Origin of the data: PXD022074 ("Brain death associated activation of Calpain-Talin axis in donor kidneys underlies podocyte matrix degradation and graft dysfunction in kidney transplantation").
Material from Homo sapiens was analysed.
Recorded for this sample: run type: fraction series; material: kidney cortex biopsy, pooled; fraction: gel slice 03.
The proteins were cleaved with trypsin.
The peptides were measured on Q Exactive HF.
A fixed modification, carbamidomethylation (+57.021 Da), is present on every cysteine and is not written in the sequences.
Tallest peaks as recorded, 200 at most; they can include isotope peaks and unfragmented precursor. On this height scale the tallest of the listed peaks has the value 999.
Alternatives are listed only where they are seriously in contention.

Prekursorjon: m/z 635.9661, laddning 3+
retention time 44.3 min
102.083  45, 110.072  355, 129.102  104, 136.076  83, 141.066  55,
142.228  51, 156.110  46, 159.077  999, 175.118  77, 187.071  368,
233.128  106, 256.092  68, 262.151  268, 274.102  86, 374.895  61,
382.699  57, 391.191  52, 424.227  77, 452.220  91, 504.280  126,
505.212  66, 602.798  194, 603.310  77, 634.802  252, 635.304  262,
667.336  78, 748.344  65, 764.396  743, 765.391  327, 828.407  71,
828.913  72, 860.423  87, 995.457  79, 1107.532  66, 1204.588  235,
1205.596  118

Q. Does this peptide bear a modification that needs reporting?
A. Yes, it has oxidation on M10.

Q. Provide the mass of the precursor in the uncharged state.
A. Neutral mass = 3 × (m/z − 1.00728) = 1904.876 Da.

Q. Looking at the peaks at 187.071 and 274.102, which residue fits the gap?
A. The peaks are 87.031 apart, matching serine (S) with residue mass 87.032.

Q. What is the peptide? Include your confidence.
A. DASLNHPPYM[Oxidation]PYLESR (0.99)

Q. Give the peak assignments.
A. 175.118 [y1], 262.151 [y2], 391.191 [y3], 504.280 [y4], 667.336 [y5], 764.396 [y6], 382.699 [y6^2+], 860.423 [y14^2+], 187.071 [b2], 274.102 [b3], 995.457 [b9], 828.407 [y14-CH4SO^2+], 256.092 [b3-H2O], 159.077 [a2], 505.212 [int PPYM[Oxidation]], 110.072 [Imm-H], 136.076 [Imm-Y], 828.913 [y14-CH4SO^2+ 13C]

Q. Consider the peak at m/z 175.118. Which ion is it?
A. The peak at m/z 175.118 is the ion y1, which here means the last residue (R), charge 1+.